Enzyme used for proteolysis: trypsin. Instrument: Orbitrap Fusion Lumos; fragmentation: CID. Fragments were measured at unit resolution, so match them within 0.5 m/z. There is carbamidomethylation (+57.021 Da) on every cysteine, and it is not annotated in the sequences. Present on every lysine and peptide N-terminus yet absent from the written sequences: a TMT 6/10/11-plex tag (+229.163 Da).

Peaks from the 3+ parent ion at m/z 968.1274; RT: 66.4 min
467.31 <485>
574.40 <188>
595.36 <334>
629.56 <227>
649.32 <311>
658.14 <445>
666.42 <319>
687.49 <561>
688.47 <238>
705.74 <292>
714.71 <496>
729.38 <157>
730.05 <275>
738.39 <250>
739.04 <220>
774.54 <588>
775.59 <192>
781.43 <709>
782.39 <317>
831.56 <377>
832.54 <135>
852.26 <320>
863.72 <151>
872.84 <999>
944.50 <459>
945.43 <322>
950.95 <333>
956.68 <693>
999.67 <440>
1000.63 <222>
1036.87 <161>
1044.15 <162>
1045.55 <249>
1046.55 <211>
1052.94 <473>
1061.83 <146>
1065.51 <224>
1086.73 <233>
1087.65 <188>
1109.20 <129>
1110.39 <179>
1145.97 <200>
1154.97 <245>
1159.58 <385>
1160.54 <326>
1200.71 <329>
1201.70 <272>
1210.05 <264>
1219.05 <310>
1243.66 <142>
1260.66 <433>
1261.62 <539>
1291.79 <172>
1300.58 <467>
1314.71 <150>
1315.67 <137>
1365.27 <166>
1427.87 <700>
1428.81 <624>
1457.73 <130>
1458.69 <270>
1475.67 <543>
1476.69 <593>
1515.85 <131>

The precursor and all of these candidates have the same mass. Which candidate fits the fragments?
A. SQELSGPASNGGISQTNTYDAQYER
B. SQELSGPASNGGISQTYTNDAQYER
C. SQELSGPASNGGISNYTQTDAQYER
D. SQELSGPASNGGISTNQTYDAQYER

A (SQELSGPASNGGISQTNTYDAQYER).

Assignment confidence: high
Peak annotations: 872.84 [b16++], 781.43 [y6+], 1427.87 [b13+], 1428.81 [b13+ 13C], 1476.69 [y12+ 13C], 774.54 [b5+], 687.49 [b4+], 1475.67 [y12+], 714.71 [b13++], 467.31 [y3+], 1300.58 [b23++], 944.50 [y7+], 658.14 [b12++], 999.67 [b8+], 1260.66 [y10+], 1159.58 [y9+], 831.56 [b6+], 595.36 [y4+], 1200.71 [b10+], 1160.54 [y9+ 13C], 945.43 [y7+ 13C], 852.26 [y15++], 666.42 [y5+], 782.39 [y6+ 13C], 1219.05 [b22++], 705.74 [b13-H2O++], 1201.70 [b10+ 13C], 1458.69 [y12-NH3+], 738.39 [y12++], 1045.55 [y8+], 1154.97 [b21++], 688.47 [b4+ 13C], 1086.73 [b9+], 629.56 [b11++], 1000.63 [b8+ 13C], 775.59 [b5+ 13C], 574.40 [b3+], 1087.65 [b9+ 13C], 1110.39 [b20-H2O++], 1036.87 [y19++], 729.38 [y12-H2O++], 863.72 [b16-H2O++], 1314.71 [b12+], 1061.83 [b19++], 1243.66 [y10-NH3+], 1315.67 [b12+ 13C], 832.54 [b6+ 13C], 1457.73 [y12-H2O+]